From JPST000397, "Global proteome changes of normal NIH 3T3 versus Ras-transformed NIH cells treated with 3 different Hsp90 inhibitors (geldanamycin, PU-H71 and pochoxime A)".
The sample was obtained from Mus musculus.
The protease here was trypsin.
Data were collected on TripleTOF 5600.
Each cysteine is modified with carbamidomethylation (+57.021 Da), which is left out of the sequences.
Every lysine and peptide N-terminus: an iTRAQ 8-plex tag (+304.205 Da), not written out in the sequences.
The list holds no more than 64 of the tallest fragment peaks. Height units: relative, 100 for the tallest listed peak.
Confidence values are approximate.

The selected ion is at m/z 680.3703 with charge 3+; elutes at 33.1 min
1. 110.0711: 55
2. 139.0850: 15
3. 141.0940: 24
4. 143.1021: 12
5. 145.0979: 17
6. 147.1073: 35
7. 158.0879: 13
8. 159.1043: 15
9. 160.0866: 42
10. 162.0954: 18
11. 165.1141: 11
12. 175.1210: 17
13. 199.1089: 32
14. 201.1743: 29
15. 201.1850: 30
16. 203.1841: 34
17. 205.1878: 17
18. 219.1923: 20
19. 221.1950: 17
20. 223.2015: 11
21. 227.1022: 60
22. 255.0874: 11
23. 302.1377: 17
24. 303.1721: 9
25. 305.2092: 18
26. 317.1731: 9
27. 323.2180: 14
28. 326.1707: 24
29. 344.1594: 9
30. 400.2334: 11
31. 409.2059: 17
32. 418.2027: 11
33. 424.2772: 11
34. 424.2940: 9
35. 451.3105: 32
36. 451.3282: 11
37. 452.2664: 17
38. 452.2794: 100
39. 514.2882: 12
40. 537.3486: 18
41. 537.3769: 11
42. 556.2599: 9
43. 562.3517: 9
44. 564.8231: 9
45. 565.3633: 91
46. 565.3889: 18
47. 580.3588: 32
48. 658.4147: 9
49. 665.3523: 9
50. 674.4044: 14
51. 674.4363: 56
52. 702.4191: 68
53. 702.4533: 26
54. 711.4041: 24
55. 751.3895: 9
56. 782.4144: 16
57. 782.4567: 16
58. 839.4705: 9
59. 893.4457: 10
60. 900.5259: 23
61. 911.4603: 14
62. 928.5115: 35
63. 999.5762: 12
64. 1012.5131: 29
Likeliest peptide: FLHPEVTEAMEK
Posterior probability: 0.99
Formula: C78[13C]14H147N21[15N]2O26S | Calculated mass: 2038.1019 Da | Error: -6.3 ppm | Bond coverage: 10 of 11 | Order not fixed by the main ion series: E8-A9
What each peak is:
mz,ion
110.0711,immonium H
305.2092,intact tag
326.1707,internal PEV
400.2334,b4++
424.2940,a1
451.3105,y1
452.2794,b1
514.2882,b6++
537.3769,a2
556.2599,internal PEVTE
562.3517,y2-H2O
564.8231,b7++
565.3633,b2
580.3588,y2
674.4363,a3
702.4191,b3
711.4041,y3
900.5259,a5
911.4603,y5
928.5115,b5
1012.5131,y6